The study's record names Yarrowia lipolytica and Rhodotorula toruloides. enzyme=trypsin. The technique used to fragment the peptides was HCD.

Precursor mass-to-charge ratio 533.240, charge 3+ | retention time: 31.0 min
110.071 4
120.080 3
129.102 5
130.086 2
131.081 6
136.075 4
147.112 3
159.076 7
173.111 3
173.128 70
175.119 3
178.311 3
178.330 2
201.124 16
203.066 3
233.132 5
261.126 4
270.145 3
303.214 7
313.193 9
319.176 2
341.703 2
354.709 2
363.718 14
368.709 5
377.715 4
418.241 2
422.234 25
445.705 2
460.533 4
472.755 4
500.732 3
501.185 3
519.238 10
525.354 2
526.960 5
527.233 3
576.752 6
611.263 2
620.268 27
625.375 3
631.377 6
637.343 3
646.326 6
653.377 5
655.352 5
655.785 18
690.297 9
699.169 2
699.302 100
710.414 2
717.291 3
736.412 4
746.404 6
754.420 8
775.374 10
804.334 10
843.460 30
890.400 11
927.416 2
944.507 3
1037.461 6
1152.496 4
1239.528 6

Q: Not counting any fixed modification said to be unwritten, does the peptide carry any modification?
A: Nope.

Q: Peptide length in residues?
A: 14 amino acid residues.

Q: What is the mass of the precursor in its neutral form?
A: Computed: 1596.698 Da. Method: (m/z − 1.00728) × 3.

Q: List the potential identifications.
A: SLSASDFDENNDRK
ID confidence: 99%

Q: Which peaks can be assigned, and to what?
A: 120.080 -> immonium F | 129.102 -> y(1)-H2O | 130.086 -> y(1)-NH3 | 131.081 -> SA-CO internal | 147.112 -> y(1) | 159.076 -> SA internal | 173.128 -> a(2) | 201.124 -> b(2) | 203.066 -> SD internal | 270.145 -> b(3)-H2O | 303.214 -> y(2) | 418.241 -> y(3) | 445.705 -> y(7)²⁺ | 519.238 -> y(8)²⁺ | 527.233 -> precursor-H2O³⁺ | 576.752 -> y(9)²⁺ | 611.263 -> y(10)-H2O²⁺ | 620.268 -> y(10)²⁺ | 646.326 -> y(5) | 655.785 -> y(11)²⁺ | 699.302 -> y(12)²⁺ | 775.374 -> y(6) | 890.400 -> y(7) | 1037.461 -> y(8) | 1152.496 -> y(9) | 1239.528 -> y(10)

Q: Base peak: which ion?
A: The m/z 699.302 peak is y(12)²⁺, meaning the last 12 residues (SASDFDENNDRK), charge 2+.

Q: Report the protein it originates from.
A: ubiquitinyl hydrolase 1 (RHTO0S_07e06546g, A0A061B7Z6, Rhodotorula toruloides), residues 1045 to 1058 (shared; other genes: 2).